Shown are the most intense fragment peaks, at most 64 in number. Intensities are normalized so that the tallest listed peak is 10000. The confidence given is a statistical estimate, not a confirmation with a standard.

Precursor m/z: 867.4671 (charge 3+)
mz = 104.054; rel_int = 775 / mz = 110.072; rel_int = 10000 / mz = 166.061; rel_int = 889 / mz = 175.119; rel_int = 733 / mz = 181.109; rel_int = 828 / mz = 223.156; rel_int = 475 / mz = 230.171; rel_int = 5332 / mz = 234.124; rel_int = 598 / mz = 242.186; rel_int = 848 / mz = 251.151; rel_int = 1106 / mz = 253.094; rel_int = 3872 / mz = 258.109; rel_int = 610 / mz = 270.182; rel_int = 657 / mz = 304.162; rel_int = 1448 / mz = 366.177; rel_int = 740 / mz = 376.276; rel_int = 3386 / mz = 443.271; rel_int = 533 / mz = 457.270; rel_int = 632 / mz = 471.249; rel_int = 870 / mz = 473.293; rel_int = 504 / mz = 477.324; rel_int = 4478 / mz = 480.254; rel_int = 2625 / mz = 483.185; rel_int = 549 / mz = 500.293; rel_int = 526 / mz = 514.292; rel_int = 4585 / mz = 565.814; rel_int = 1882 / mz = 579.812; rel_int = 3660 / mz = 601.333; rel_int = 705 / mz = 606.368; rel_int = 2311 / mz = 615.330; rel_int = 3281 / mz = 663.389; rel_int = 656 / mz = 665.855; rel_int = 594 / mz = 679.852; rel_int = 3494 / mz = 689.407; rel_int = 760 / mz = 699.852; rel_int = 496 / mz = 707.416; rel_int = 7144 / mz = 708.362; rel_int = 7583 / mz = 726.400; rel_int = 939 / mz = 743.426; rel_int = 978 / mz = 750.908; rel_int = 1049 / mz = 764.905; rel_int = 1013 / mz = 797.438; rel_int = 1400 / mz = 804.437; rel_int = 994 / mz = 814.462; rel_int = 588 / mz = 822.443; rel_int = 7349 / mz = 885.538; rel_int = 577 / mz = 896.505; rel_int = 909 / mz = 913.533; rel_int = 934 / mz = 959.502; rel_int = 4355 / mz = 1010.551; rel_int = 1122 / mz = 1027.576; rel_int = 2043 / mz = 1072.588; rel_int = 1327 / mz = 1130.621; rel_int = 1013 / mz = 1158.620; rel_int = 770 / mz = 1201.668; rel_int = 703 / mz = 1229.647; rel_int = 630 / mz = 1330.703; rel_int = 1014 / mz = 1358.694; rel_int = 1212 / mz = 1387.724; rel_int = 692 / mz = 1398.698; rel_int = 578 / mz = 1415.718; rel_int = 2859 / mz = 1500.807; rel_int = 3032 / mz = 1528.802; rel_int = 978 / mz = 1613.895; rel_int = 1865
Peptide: [TMT6plex]-ERVEAVNMAEGIIHDTETK[TMT6plex]
Certainty: 0.95
Could also be: nothing close
Mods: a TMT 6/10/11-plex tag on the N-terminus and a TMT 6/10/11-plex tag on K19 | Molecular formula: C105[13C]8H188N28[15N]2O37S | Mass error: +4.4 ppm | Matched intensity: 88% | Protein: Stress-70 protein, mitochondrial (Hspa9, P38647) | Organism: Mus musculus | Stretches of unproven order: E1-E4
Peak annotations: imm. H 110.072, b11++ 708.362, y5+ 822.443, y4+ 707.416, tag ion 230.171, b7++ 514.292, y2+ 477.324, y6+ 959.502, internal HD 253.094, b8++ 579.812, b10++ 679.852, y1+ 376.276, b9++ 615.330, a12+ 1500.807, b11+ 1415.718, y6++ 480.254, y3+ 606.368, b7+ 1027.576, b5-NH3+ 797.438, y7+ 1072.588, b10+ 1358.694, b7-NH3+ 1010.551, internal IH 251.151, a10+ 1330.703, b12++ 764.905, a8+ 1130.621, y5-H2O+ 804.437, b12+ 1528.802, b4+ 743.426, b4-NH3+ 726.400, b6+ 913.533, b6-NH3+ 896.505, y6-H2O++ 471.249, imm. M 104.054, b8+ 1158.620, y4-H2O+ 689.407, internal IHD 366.177, a11+ 1387.724, b6++ 457.270, b9+ 1229.647, internal AEG 258.109, b5+ 814.462, b11-NH3+ 1398.698, a6+ 885.538, internal HDTE 483.185, b11-NH3++ 699.852, internal IH-CO 223.156

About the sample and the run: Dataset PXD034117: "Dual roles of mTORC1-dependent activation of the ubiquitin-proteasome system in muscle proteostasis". Source organism: Mus musculus. Recorded for this sample: material: skeletal muscle. Protease for the digest: trypsin. MS instrument: Q Exactive HF.